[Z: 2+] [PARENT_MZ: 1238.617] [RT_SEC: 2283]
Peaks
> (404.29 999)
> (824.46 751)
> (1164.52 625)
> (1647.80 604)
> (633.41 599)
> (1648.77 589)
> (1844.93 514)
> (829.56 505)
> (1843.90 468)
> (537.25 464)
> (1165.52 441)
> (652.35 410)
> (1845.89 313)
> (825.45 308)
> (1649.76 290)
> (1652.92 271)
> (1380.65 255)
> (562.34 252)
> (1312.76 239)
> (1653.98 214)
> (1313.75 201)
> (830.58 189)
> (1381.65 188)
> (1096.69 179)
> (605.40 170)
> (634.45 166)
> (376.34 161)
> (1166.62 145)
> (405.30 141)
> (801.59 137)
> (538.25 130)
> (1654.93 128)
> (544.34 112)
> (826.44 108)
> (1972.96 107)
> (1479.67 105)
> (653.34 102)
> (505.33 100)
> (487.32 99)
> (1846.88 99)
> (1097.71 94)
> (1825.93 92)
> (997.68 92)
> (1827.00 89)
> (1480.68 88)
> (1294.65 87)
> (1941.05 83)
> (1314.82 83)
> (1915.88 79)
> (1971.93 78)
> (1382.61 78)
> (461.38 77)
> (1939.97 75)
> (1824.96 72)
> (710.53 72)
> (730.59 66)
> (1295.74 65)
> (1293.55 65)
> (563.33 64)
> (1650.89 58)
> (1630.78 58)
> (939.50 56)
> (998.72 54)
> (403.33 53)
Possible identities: {"(+304.21)-VTGAPVPAVSEPQDGDDFQSR": "99%"}
Modifications: an iTRAQ 8-plex tag on the N-terminus
Share of listed intensity explained: 87%
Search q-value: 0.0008
Assignments:
- 404.29: b1
- 824.46: y7
- 1164.52: y10
- 1647.80: y15
- 633.41: b4
- 1648.77: y15 13C
- 1844.93: y17 13C
- 829.56: b6
- 1843.90: y17
- 537.25: y4
- 1165.52: y10 13C
- 652.35: y5
- 825.45: y7 13C
- 1652.92: b14
- 1380.65: y12
- 562.34: b3
- 1312.76: b11
- 1653.98: b14 13C
- 1313.75: b11 13C
- 830.58: b6 13C
- 1381.65: y12 13C
- 1096.69: b9
- 605.40: a4
- 634.45: b4 13C
- 376.34: a1
- 405.30: b1 13C
- 801.59: a6
- 538.25: y4 13C
- 544.34: b3-H2O
- 1972.96: y19 13C
- 1479.67: y13
- 653.34: y5 13C
- 505.33: b2
- 487.32: b2-H2O
- 1097.71: b9 13C
- 1825.93: y17-H2O
- 997.68: b8
- 1827.00: y17-H2O 13C
- 1480.68: y13 13C
- 1941.05: b17 13C
- 1971.93: y19
- 1939.97: b17
- 1824.96: b16
- 730.59: b5
- 1293.55: y11
- 563.33: b3 13C
- 1630.78: y15-NH3
- 939.50: y8
- 998.72: b8 13C

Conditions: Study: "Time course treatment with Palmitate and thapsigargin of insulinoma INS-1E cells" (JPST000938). Taxon: Rattus rattus. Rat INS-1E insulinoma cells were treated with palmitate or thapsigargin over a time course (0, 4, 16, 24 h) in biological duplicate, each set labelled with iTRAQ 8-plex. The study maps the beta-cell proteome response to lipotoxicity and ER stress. Sample conditions: material: INS-1E insulinoma cells; strain: INS-1E. Proteins were digested with trypsin. Mass spectrometer: LTQ Orbitrap Velos. Fragmentation method: CID. Fragment m/z values are accurate only to about 0.5.